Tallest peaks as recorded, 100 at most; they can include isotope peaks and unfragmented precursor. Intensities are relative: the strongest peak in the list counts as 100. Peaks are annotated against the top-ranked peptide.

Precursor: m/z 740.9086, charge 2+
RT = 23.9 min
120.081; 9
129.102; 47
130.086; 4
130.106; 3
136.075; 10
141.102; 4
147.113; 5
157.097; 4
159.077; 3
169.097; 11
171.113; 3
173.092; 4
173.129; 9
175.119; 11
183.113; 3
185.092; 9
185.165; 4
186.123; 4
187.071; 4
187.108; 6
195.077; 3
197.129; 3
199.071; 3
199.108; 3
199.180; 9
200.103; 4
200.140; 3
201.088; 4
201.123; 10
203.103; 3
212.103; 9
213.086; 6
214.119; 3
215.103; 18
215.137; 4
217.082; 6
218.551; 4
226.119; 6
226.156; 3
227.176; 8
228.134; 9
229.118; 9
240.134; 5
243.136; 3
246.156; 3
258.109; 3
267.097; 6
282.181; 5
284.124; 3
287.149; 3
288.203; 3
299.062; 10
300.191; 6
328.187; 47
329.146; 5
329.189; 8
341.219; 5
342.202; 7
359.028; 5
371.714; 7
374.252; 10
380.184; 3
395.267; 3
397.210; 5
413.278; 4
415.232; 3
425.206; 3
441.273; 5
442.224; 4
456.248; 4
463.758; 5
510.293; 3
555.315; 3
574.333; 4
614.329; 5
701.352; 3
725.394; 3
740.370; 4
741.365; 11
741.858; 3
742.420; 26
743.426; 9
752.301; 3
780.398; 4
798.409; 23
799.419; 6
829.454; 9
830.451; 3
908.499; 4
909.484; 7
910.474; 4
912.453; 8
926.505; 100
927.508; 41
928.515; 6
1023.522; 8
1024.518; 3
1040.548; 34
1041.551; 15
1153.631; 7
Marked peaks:
| m/z | ion |
|---|---|
| 926.505 | y9 |
| 328.187 | b3 |
| 129.102 | y1-18 |
| 927.508 | y9 M+1 |
| 1040.548 | y10 |
| 215.103 | b2 |
| 1041.551 | y10 M+1 |
| 169.097 | int(PA) |
| 374.252 | y3 |
| 201.123 | int(DL-28) |
| 829.454 | y8 |
| 228.134 | int(LN) |
| 212.103 | int(NP) |
| 229.118 | int(DL) |
| 199.180 | int(LL-28) |
| 185.092 | int(PS) |
| 227.176 | int(LL) |
| 1023.522 | y10-17 |
| 329.189 | b3 M+1 |
| 371.714 | y7^2 |
| 342.202 | int(DLL) |
| 909.484 | y9-17 |
| 1153.631 | y11 |
| 928.515 | y9 M+2 |
| 187.108 | a2 |
| 300.191 | a3 |
| 463.758 | y9^2 |
| 341.219 | int(LLN) |
| 240.134 | int(PAA) |
| 147.113 | y1 |
| 441.273 | b4 |
| 908.499 | y9-18 |
| 413.278 | a4 |
| 456.248 | int(DLLN) |
| 201.088 | int(AE) |
| 574.333 | y5 |
| 141.102 | int(PA-28) |
| 157.097 | int(PS-28) |
| 130.086 | y1-17 |
| 173.092 | int(AE-28) |
| 830.451 | y8 M+1 |
| 555.315 | b5 |
| 725.394 | y7-17 |
| 1024.518 | y10-17 M+1 |
| 415.232 | y8^2 |
| 200.140 | int(LN-28) |
| 130.106 | y1-18 M+1 |
Assignment: VDLLNPSPAAEARK
P(correct): 0.99
Mods: none | Theoretical neutral mass: 1479.8045 Da | Mass error: -1.3 ppm | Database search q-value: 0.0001 | Observed mass: 1479.803 Da | Termini: one end was not made by the enzyme | Residues the ladder does not order: V1-D2, P8-A9, A10-E11, A12-R13

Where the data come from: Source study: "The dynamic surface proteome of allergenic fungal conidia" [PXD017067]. Sample details: organism: Alternaria alternata; material: resting conidia. The digest was prepared with trypsin. Acquisition was done on Q Exactive.